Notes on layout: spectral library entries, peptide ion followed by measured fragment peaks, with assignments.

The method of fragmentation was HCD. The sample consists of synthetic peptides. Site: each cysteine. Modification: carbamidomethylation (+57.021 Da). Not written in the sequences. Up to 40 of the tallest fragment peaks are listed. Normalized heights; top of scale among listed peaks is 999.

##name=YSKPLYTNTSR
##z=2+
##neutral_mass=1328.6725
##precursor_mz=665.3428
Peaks
112.087 / 12 imm R-NH3
129.102 / 835
130.086 / 13
136.076 / 122 imm Y
147.113 / 14
171.077 / 41
175.119 / 98 y1
178.086 / 16
183.149 / 95 internal PL-CO
198.124 / 56 internal SK-H2O
211.144 / 83 internal PL
216.097 / 13 internal TN
216.134 / 259 internal SK
223.107 / 63 a2
226.120 / 23
226.156 / 16 internal KP
242.151 / 13
251.102 / 23 b2
262.150 / 20 y2
331.220 / 24
363.199 / 14 y3
374.208 / 40 internal PLY
428.235 / 13
457.246 / 13
460.215 / 17 y4-NH3
475.255 / 17 internal PLYT
476.251 / 48 b4
477.246 / 28 y4
531.784 / 17 y9-NH3²⁺
540.295 / 25 y9²⁺
561.265 / 19 y5-NH3
578.289 / 97 y5
724.327 / 19 y6-NH3
741.352 / 244 y6
854.437 / 144 y7
907.463 / 41
933.476 / 55 y8-H2O
934.469 / 66 y8-NH3
951.489 / 999 y8
1079.576 / 24 y9
How sure: 99%

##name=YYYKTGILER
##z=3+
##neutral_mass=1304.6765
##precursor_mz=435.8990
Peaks
129.102 / 122
136.076 / 552 imm Y
147.044 / 20
175.118 / 22 y1
207.112 / 14
209.126 / 36 y3²⁺
292.165 / 110 internal YK
299.139 / 536 a2
304.161 / 55 y2
327.134 / 138 b2
393.212 / 18 internal YKT
407.566 / 14
408.750 / 119 y7²⁺
409.911 / 46
410.232 / 33
417.246 / 166 y3
420.892 / 24
421.227 / 28
429.551 / 25
429.887 / 39
430.223 / 64 parent-NH3³⁺
477.250 / 14
481.277 / 134 y8-H2O²⁺
490.282 / 999 y8²⁺
497.791 / 38
530.328 / 22 y4
535.320 / 21
539.288 / 14
556.279 / 15 internal YYKT
558.782 / 27
562.808 / 37 y9-H2O²⁺
563.309 / 46 y9-H2O²⁺ 13C
571.814 / 717 y9²⁺
587.352 / 78 y5
614.831 / 27
670.386 / 29 y6-H2O
688.398 / 270 y6
776.361 / 40 b6
816.492 / 38 y7
889.444 / 20 b7
How sure: 99%